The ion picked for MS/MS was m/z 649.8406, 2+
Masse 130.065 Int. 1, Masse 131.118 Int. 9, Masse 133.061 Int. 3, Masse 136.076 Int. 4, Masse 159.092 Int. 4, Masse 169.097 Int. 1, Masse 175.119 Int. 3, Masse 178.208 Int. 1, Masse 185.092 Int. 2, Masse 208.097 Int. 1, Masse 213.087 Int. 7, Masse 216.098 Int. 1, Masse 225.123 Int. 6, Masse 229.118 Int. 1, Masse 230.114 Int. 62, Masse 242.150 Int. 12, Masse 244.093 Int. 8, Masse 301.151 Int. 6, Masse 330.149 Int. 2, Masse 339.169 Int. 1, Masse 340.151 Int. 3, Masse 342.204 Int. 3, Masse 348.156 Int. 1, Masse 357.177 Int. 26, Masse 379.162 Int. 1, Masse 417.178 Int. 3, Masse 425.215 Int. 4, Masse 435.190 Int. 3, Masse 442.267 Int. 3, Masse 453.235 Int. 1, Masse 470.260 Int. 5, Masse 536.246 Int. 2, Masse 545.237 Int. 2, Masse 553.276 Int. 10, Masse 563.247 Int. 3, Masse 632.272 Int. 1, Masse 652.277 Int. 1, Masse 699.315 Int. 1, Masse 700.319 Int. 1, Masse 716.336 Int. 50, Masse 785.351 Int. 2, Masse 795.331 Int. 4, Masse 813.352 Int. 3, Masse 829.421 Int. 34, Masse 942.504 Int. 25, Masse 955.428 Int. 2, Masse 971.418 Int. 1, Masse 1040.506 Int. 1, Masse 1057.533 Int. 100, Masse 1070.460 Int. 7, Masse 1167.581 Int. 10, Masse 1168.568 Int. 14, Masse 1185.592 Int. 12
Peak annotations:
1057.533,y8+
716.336,y5+
829.421,y6+
357.177,b3+
942.504,y7+
1168.568,y9-NH3+
1185.592,y9+
242.150,b2+
1167.581,y9-H2O+
553.276,y4+
244.093,internal QD
225.123,b2-NH3+
470.260,b4+
425.215,y3+
136.076,imm Y
175.119,y1+
442.267,a4+
342.204,internal DLI
340.151,b3-NH3+
536.246,y4-NH3+
229.118,internal DL
379.162,internal YQS
339.169,b3-H2O+
453.235,b4-NH3+
216.098,internal QS
699.315,y5-NH3+
1040.506,y8-NH3+
Likeliest peptide: IQDLIYQSYR (prob. 99%)
Calculated monoisotopic mass: 1297.6667 Da | Matched intensity: 72% | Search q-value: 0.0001 | Protein: TBC1 domain family member 9 (LOC113504654, A0A7E5WQ48) | Position in protein: 725-734 | Species: Trichoplusia ni | Residues whose order the peaks leave open: S8-Y9

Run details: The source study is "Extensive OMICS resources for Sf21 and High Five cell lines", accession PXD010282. Species in the dataset: Spodoptera frugiperda and Trichoplusia ni. The sample: strain: High Five; material: cells; extract: tryptic peptides, high pH reversed-phase prefractionated; method: MaxQuant Andromeda peak list, HCD FTMS. The proteins underwent trypsin digestion. Fragment m/z values are singly charged equivalents where a charge could be assigned, and as recorded otherwise.